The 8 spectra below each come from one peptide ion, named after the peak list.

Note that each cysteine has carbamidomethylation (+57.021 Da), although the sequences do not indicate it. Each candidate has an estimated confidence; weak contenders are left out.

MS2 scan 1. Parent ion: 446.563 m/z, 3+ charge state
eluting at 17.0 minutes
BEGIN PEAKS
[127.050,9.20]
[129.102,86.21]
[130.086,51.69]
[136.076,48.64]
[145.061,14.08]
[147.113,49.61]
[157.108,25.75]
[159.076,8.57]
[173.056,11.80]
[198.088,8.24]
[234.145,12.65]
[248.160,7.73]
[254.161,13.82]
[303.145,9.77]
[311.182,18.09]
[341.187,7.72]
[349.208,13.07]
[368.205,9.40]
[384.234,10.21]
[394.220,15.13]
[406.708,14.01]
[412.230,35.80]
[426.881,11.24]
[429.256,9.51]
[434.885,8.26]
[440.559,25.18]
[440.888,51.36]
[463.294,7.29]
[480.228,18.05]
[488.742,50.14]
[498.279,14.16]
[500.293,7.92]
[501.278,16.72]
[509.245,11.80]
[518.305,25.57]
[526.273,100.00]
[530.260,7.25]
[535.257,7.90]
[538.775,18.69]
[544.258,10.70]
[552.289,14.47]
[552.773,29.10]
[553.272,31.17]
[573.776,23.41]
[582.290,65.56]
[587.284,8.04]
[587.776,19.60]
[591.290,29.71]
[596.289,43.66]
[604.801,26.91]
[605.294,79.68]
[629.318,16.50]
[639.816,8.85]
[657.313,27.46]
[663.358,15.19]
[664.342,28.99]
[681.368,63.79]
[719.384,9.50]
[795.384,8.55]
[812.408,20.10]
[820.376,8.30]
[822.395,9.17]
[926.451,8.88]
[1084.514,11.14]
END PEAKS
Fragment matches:
y(1)+	147.113
y(2)+	234.145
y(4)+	518.305
y(5)+	681.368
y(5)++	341.187
y(6)+	812.408
y(6)++	406.708
y(7)+	926.451
y(9)+	1084.514
y(10)++	591.290
b(2)+	254.161
b(3)+	311.182
b(4)+	412.230
b(5)+	526.273
b(6)+	657.313
b(7)+	820.376
b(8)++	488.742
b(9)++	552.773
b(10)++	596.289
y(1)-H2O+	129.102
y(1)-NH3+	130.086
y(4)-H2O+	500.293
y(4)-NH3+	501.278
y(5)-H2O+	663.358
y(5)-NH3+	664.342
y(6)-NH3+	795.384
y(10)-H2O++	582.290
b(4)-H2O+	394.220
b(5)-NH3+	509.245
b(8)-NH3++	480.228
b(9)-NH3++	544.258
b(10)-H2O++	587.284
b(10)-NH3++	587.776
a(4)+	384.234
a(5)+	498.279
a(6)+	629.318
precursor-H2O+++	440.559
precursor-NH3+++	440.888
int(GT)	159.076
imm. Y	136.076
b(9)++ 13C	553.272
Match: RPGTNMYRQSK, 0.99
Calculated monoisotopic mass: 1336.6670 Da; Residues whose order the peaks leave open: none

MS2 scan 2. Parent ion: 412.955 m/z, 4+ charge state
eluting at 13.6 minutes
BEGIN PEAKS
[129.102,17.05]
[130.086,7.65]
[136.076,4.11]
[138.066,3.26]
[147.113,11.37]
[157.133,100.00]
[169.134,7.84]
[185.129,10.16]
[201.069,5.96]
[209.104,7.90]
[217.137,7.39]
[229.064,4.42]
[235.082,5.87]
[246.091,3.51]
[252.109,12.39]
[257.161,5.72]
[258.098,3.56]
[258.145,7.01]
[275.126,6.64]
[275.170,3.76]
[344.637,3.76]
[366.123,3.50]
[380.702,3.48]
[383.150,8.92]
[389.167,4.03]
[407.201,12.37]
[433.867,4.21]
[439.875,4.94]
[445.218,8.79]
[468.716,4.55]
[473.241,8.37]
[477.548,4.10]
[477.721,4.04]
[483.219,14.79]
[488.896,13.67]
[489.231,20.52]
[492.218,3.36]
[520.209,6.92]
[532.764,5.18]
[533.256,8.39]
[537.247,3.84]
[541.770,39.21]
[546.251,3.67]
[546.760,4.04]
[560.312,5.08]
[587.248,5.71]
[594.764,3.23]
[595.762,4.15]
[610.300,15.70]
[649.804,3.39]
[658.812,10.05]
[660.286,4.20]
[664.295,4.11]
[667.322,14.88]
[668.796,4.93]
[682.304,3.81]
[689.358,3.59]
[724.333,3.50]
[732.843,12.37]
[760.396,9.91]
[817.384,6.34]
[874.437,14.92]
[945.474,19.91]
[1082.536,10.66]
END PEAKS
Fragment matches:
y(1)+	147.113
y(2)+	275.170
y(4)+	560.312
y(5)+	689.358
y(6)+	760.396
y(6)++	380.702
y(7)+	874.437
y(8)+	945.474
y(8)++	473.241
y(9)+	1082.536
y(9)++	541.770
y(10)++	610.300
y(10)+++	407.201
y(11)++	667.322
y(11)+++	445.218
y(12)++	732.843
y(12)+++	488.896
b(2)+	185.129
y(1)-H2O+	129.102
y(1)-NH3+	130.086
y(2)-H2O+	257.161
y(2)-NH3+	258.145
y(9)-H2O++	532.764
y(9)-NH3++	533.256
y(11)-NH3++	658.812
y(12)-NH3++	724.333
a(2)+	157.133
int(HA)	209.104
int(MN)	246.091
int(NH)	252.109
int(HH)	275.126
int(MNH)	383.150
int(NHH)	389.167
int(MNHH)	520.209
y(12)+++ 13C	489.231
Match: AIMNHHANAEREQK, 0.99
Calculated monoisotopic mass: 1647.7900 Da; Residues whose order the peaks leave open: A1-I2, R11-E12

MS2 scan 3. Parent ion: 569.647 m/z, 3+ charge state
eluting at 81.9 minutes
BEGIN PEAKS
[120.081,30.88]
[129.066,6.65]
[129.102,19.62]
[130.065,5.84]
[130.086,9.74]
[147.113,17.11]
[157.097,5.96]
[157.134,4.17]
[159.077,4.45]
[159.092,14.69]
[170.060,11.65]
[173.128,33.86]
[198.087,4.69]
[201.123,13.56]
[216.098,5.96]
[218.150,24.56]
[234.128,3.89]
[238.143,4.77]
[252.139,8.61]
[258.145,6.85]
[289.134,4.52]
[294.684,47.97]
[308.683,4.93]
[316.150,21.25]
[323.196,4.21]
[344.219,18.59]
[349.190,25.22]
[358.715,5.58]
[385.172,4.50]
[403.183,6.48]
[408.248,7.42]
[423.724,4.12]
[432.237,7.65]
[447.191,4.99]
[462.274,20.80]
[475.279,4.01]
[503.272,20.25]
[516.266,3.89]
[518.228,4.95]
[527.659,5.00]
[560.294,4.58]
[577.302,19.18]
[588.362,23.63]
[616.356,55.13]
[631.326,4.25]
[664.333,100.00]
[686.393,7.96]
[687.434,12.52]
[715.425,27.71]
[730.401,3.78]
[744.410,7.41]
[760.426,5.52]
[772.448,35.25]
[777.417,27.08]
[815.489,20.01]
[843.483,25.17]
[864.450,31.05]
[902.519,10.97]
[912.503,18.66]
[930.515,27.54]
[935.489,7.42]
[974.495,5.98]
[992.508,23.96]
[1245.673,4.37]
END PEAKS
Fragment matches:
y(1)+	147.113
y(2)+	218.150
y(3)+	349.190
y(4)+	462.274
y(5)+	577.302
y(6)+	664.333
y(7)+	777.417
y(8)+	864.450
y(9)+	935.489
y(10)+	992.508
b(3)+	432.237
b(4)+	503.272
b(4)++	252.139
b(5)+	616.356
b(5)++	308.683
b(6)+	715.425
b(7)+	772.448
b(8)+	843.483
b(9)+	930.515
y(1)-H2O+	129.102
y(1)-NH3+	130.086
y(2)-NH3+	201.123
y(8)-H2O++	423.724
y(10)-H2O+	974.495
b(9)-H2O+	912.503
a(4)+	475.279
a(5)+	588.362
a(6)+	687.434
a(8)+	815.489
a(9)+	902.519
int(GA)	129.066
int(VG)	157.097
int(AS)	159.077
int(GAS-H2O)	198.087
int(GAS)	216.098
int(LSD)	316.150
int(SLSD)	403.183
int(SDIM)	447.191
imm. F	120.081
Match: FQRAIVGASLSDIMAK, 0.99
Calculated monoisotopic mass: 1705.9185 Da; Residues whose order the peaks leave open: F1-R3

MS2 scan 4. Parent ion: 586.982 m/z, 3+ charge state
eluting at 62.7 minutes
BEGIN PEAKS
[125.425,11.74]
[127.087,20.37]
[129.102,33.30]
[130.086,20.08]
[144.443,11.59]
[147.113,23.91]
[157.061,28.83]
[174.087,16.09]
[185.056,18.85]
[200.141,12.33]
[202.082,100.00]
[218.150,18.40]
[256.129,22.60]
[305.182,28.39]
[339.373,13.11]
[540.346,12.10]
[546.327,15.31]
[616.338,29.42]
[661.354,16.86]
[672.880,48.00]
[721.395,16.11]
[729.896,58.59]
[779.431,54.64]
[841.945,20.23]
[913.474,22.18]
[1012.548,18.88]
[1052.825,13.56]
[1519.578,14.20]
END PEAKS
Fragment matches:
y(1)+	147.113
y(2)+	218.150
y(3)+	305.182
y(5)+	546.327
y(6)+	661.354
y(11)++	616.338
y(12)++	672.880
y(13)++	729.896
y(14)++	779.431
b(2)+	202.082
y(1)-H2O+	129.102
y(1)-NH3+	130.086
y(2)-H2O+	200.141
y(13)-NH3++	721.395
b(2)-NH3+	185.056
a(2)+	174.087
Match: SNVNITRAEIDQLSAK, 0.99
Calculated monoisotopic mass: 1757.9272 Da; Residues whose order the peaks leave open: S1-N2, T6-I10, Q12-L13

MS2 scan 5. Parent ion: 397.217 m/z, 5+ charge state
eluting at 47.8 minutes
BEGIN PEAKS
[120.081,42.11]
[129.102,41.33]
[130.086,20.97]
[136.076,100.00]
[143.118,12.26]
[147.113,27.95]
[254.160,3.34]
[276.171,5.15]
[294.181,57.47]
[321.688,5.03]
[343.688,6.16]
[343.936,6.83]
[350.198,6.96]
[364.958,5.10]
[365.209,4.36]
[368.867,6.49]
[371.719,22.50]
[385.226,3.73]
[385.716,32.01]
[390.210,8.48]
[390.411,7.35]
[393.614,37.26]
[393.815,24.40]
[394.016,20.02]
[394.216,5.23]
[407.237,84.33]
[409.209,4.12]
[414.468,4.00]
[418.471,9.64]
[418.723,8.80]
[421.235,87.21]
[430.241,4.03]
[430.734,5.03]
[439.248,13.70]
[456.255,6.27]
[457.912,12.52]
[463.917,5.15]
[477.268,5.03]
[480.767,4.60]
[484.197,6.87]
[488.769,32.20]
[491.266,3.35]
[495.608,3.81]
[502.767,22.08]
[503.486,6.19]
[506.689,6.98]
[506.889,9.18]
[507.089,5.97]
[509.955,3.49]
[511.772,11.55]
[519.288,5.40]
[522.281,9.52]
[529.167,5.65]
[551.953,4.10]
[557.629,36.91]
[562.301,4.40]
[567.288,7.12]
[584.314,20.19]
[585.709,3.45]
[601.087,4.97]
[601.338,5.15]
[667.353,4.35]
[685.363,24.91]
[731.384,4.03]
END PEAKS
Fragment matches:
y(1)+	147.113
y(2)+	294.181
y(3)+	409.209
y(7)++	439.248
b(5)++	321.688
b(6)++	350.198
b(7)++	385.716
b(8)++	421.235
b(9)++	502.767
b(12)+++	463.917
y(1)-H2O+	129.102
y(1)-NH3+	130.086
y(2)-H2O+	276.171
y(7)-H2O++	430.241
y(7)-NH3++	430.734
y(8)-H2O++	480.767
y(9)-H2O++	562.301
precursor-H2O^5	393.614
precursor-NH3^5	393.815
int(RLAD)	456.255
imm. F	120.081
imm. Y	136.076
precursor-NH3^5 13C	394.016
precursor-NH3^5 13C2	394.216
Match: LRSERGAAYTQRLADFK, 0.99
Calculated monoisotopic mass: 1981.0494 Da; Residues whose order the peaks leave open: L1-R5, Q11-R12, L13-A14

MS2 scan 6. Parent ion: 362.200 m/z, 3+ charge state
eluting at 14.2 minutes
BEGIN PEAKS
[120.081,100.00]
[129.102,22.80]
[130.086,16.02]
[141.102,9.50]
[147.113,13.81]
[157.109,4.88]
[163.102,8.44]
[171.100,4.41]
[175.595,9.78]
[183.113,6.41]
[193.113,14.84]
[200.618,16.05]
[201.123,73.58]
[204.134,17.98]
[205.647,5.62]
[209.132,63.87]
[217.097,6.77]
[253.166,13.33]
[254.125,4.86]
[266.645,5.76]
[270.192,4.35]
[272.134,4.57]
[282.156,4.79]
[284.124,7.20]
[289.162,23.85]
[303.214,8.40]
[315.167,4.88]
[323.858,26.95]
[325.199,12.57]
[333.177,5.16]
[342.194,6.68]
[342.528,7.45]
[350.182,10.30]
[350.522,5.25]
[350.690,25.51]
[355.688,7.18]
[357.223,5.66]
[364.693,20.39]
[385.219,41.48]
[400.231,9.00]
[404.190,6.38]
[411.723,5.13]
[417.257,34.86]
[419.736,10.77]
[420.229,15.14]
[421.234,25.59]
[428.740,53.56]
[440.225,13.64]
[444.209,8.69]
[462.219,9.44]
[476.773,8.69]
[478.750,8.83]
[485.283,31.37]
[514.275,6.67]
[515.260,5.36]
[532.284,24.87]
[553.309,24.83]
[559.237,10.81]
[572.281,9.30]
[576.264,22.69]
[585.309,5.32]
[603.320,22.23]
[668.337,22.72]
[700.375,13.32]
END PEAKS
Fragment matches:
y(1)+	147.113
y(2)+	303.214
y(3)+	417.257
y(3)++	209.132
y(4)+	532.284
y(4)++	266.645
y(5)+	603.320
y(6)+	700.375
y(6)++	350.690
y(7)++	428.740
y(8)++	485.283
y(8)+++	323.858
b(3)+	385.219
b(3)++	193.113
b(5)+	553.309
b(6)+	668.337
y(1)-H2O+	129.102
y(1)-NH3+	130.086
y(3)-NH3+	400.231
y(3)-NH3++	200.618
y(4)-H2O+	514.275
y(4)-NH3+	515.260
y(5)-H2O+	585.309
y(7)-H2O++	419.736
y(7)-NH3++	420.229
y(8)-NH3++	476.773
a(2)+	201.123
a(3)+	357.223
int(LR)	270.192
int(PAD)	284.124
int(RPA)	325.199
int(RPAD)	440.225
Match: DLRPADNRK, 0.99
Calculated monoisotopic mass: 1083.5785 Da; Residues whose order the peaks leave open: none

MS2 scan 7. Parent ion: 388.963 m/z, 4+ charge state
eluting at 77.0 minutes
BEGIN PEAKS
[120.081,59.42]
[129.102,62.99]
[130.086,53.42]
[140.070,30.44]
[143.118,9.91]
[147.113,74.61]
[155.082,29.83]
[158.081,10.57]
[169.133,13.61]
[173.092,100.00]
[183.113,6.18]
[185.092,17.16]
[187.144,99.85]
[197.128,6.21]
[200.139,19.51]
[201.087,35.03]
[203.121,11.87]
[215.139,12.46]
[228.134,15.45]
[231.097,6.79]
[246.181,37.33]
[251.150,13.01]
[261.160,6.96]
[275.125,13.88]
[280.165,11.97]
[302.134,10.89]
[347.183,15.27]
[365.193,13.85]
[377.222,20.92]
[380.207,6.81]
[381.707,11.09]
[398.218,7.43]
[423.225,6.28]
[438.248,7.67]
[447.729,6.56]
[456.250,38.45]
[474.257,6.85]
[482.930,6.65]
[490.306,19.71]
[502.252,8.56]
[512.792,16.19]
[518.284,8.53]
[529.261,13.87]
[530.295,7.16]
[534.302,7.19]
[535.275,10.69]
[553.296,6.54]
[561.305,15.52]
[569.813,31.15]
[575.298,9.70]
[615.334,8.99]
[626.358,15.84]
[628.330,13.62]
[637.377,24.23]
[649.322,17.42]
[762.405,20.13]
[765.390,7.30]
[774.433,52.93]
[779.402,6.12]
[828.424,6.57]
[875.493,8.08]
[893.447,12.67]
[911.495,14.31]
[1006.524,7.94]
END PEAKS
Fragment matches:
y(1)+	147.113
y(2)+	246.181
y(3)+	377.222
y(4)+	490.306
y(5)+	637.377
y(6)+	774.433
y(7)+	911.495
y(7)++	456.250
y(8)++	512.792
y(9)++	569.813
y(9)+++	380.207
y(10)++	626.358
b(2)+	201.087
b(3)+	302.134
b(5)+	529.261
b(7)+	779.402
y(1)-H2O+	129.102
y(1)-NH3+	130.086
y(9)-NH3++	561.305
a(2)+	173.092
precursor+++	518.284
int(TL-CO)	187.144
int(TL-H2O)	197.128
int(LN-CO)	200.139
int(TL)	215.139
int(LN)	228.134
int(ET)	231.097
int(LH)	251.150
int(FL)	261.160
int(HH)	275.125
int(NLH)	365.193
int(HFL)	398.218
int(NLHH)	502.252
int(LHHF)	535.275
imm. F	120.081
Match: AETLNLHHFLMVK, 0.99
Calculated monoisotopic mass: 1551.8232 Da; Residues whose order the peaks leave open: A1-E2

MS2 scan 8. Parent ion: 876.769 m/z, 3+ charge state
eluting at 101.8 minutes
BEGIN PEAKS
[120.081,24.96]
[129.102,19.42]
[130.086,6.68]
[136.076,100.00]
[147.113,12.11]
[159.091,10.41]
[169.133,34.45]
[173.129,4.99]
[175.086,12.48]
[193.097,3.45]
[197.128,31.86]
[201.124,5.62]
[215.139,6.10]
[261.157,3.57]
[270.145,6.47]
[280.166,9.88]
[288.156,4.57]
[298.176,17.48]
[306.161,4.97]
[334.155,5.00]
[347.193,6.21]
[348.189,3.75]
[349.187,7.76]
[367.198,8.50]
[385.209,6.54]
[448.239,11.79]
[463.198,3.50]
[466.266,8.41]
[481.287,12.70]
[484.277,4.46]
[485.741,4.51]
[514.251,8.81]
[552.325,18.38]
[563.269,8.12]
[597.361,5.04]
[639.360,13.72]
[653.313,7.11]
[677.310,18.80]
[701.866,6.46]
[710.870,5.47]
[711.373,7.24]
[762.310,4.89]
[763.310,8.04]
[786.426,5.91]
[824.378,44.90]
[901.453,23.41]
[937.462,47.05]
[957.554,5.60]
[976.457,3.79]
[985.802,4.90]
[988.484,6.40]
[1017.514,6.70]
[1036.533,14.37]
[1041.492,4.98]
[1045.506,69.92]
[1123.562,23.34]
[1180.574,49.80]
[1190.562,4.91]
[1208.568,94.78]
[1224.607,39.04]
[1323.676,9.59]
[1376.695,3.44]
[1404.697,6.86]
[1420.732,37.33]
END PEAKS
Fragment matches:
y(1)+	147.113
y(3)+	347.193
y(4)+	448.239
y(5)+	563.269
y(6)+	677.310
y(7)+	824.378
y(8)+	937.462
y(9)+	1036.533
y(10)+	1123.562
y(11)+	1224.607
y(12)+	1323.676
y(13)+	1420.732
y(13)++	710.870
b(4)+	481.287
b(5)+	552.325
b(6)+	639.360
b(7)+	786.426
b(8)+	901.453
b(9)+	988.484
b(10)+	1045.506
b(11)+	1208.568
b(12)++	653.313
b(13)+	1404.697
y(1)-H2O+	129.102
y(1)-NH3+	130.086
y(13)-H2O++	701.866
b(9)-H2O++	485.741
b(10)-H2O++	514.251
b(11)-H2O+	1190.562
a(10)+	1017.514
a(11)+	1180.574
a(13)+	1376.695
int(PV-CO)	169.133
int(VT-CO)	173.129
int(PV)	197.128
int(VT)	201.124
int(VTS-H2O)	270.145
int(PVT-H2O)	280.166
int(VTS)	288.156
int(PVT)	298.176
int(PVTS)	385.209
int(PVTSV)	484.277
int(PVTSVL)	597.361
imm. F	120.081
imm. Y	136.076
y(13)++ 13C	711.373
Match: RNPIASFDSGYPVTSVLFNDTAEK, 0.99
Calculated monoisotopic mass: 2627.2867 Da; Residues whose order the peaks leave open: R1-I4, A22-E23

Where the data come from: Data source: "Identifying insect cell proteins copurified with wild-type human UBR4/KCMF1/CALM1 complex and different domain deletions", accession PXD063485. Sampled organism(s): Trichoplusia ni. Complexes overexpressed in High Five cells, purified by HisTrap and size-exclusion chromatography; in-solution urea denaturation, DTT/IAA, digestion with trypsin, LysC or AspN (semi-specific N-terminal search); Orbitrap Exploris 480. Sample conditions: strain: High Five cells; material: purified recombinant human UBR4/KCMF1/CALM1 complex with copurified insect proteins; extract: HisTrap affinity and size-exclusion purification. The sample was digested using trypsin. Instrument = Orbitrap Exploris 480; fragmentation = HCD.